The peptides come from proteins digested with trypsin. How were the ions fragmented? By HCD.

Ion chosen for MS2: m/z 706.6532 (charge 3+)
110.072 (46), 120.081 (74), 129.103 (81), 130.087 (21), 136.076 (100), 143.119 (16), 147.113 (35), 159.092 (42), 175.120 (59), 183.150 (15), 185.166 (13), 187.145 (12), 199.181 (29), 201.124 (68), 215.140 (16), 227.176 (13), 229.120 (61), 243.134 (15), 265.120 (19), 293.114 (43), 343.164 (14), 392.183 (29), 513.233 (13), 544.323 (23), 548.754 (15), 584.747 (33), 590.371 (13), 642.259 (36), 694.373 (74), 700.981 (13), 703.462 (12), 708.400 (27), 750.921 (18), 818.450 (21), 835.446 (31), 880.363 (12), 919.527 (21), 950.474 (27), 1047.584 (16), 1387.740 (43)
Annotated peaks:
y1 +R	175.120
y5	544.323
y7 +QY	835.446
y8 +D	950.474
b2 +VE	229.120
b3 +N	343.164
a2	201.124
precursor-NH3+++	700.981
imm. Y	136.076
Top candidate: VENLYEGPLDDQYANAIR with a calcium ion in place of two protons (+37.947 Da) (unlocalised) (prob. 40%); or none of these (prob. 60%)